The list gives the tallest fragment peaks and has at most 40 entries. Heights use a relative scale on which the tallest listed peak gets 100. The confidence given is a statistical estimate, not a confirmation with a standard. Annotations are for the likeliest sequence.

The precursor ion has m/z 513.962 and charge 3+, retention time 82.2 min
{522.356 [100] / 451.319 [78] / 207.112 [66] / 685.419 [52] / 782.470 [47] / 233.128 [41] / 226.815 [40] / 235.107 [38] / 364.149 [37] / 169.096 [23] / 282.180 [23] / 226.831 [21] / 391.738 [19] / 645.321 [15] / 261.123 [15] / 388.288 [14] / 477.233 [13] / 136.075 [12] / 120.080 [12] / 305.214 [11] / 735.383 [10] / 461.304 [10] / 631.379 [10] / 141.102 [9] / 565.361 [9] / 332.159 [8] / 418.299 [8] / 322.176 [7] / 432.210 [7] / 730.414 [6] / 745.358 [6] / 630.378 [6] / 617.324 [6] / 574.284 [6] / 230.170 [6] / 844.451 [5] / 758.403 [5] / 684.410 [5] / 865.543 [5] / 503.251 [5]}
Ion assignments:
120.080	imm(F)
136.075	imm(Y)
141.102	int(PA-CO)
169.096	int(PA)
207.112	a2
233.128	int(PY-CO)
235.107	b2
261.123	int(PY)
282.180	int(LPA)
305.214	whole tag
332.159	int(PYA)
364.149	b3
391.738	y4^2
451.319	y1
477.233	b4
522.356	y2
574.284	b5
617.324	a6
645.321	b6
685.419	y3
730.414	a7
758.403	b7
782.470	y4
Best candidate: SFELPALPYAK(+304.21) (prob. 99%)
Chemical formula: C68[13C]7H115N13[15N]2O19
Share of listed intensity explained: 79%
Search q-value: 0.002

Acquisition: The proteins had been digested by trypsin. The data come from Orbitrap Fusion Lumos.